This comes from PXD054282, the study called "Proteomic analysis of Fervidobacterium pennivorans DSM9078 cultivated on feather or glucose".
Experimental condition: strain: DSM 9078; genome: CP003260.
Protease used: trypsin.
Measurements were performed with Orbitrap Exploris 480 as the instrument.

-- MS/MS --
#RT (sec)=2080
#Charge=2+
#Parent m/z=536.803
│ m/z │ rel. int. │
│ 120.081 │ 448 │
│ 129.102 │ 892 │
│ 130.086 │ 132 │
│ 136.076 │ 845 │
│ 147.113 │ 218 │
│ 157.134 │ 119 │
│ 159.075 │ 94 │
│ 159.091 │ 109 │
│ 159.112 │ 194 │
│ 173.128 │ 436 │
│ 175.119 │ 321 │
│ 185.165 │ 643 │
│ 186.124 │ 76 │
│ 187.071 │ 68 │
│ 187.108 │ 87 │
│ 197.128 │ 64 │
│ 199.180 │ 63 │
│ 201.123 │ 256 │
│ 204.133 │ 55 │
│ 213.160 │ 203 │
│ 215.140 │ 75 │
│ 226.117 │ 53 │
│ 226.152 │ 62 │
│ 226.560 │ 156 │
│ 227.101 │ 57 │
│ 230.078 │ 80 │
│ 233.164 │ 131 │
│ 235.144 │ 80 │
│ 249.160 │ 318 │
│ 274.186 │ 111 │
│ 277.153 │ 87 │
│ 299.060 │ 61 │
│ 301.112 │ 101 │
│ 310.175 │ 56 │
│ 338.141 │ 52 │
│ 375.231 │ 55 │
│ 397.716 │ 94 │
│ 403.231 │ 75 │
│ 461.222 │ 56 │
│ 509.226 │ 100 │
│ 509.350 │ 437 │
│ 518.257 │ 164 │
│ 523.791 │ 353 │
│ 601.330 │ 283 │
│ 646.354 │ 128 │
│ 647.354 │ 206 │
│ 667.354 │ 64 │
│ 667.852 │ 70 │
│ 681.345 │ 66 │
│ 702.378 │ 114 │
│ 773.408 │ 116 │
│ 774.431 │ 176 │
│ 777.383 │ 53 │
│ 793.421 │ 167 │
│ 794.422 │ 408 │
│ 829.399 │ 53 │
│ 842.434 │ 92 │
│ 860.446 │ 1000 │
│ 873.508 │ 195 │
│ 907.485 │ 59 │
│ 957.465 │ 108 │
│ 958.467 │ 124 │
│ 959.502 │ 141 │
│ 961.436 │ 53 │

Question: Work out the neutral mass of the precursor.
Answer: The expression (m/z − 1.00728) × 2 evaluates to 1071.591 Da.

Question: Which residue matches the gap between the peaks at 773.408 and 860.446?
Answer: It works out to 87.038, which fits serine (S) (residue mass 87.032).

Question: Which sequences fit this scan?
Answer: IVSATPESLR
ID confidence: 99%

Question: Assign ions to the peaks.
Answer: y1+ (175.119); y3+ (375.231); y5+ (601.330); y6+ (702.378); y7+ (773.408); y8+ (860.446); b2+ (213.160); y8-H2O+ (842.434); a2+ (185.165)

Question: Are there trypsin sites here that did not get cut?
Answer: None present.

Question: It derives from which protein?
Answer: Chromosome partition protein Smc (smc, H9UEK4), residues 142 to 151.